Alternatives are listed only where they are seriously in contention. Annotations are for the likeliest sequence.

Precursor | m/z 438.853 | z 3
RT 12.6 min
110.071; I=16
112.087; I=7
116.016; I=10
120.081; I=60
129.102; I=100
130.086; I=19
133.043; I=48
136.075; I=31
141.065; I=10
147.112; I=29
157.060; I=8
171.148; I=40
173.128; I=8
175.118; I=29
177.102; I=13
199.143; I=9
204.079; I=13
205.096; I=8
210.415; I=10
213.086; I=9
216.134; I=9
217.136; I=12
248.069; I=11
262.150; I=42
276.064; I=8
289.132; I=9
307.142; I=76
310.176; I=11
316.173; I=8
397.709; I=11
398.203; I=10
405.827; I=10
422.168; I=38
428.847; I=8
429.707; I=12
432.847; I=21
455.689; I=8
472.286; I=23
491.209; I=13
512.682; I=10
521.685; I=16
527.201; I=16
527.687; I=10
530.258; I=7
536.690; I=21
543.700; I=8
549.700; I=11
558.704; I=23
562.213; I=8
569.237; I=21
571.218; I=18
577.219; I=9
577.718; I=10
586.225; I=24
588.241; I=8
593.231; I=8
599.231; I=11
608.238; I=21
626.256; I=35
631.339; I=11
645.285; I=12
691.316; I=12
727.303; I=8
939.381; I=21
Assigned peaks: y1 = 147.112; y2 = 307.142; y3 = 422.168; y4 = 569.237; y5 = 626.256; y6 = 727.303; y8 = 939.381; b2 = 248.069; b5 = 588.241; y1-H2O = 129.102; y1-NH3 = 130.086; y2-H2O = 289.132; b5-NH3 = 571.218; a1 = 133.043; precursor-H2O 3+ = 432.847; F immonium = 120.081
Proposed sequence: C[Carbamidomethyl]SKPDTGFDC[Carbamidomethyl]K
Match probability: 99%
Competing matches: -
Elemental formula: C53H83N15O20S2 | Monoisotopic mass: 1313.5380 Da | Explained intensity: 44% | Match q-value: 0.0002 | Neutral mass: 1313.537 Da | Order taken from the database: C1-S2, P4-D5

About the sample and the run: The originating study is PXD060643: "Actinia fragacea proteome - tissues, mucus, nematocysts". Source organism: Actinia fragacea. The sample: extract: SDT buffer protein extract, trypsin digest. The proteins had been digested by trypsin. Spectra from Q Exactive HF.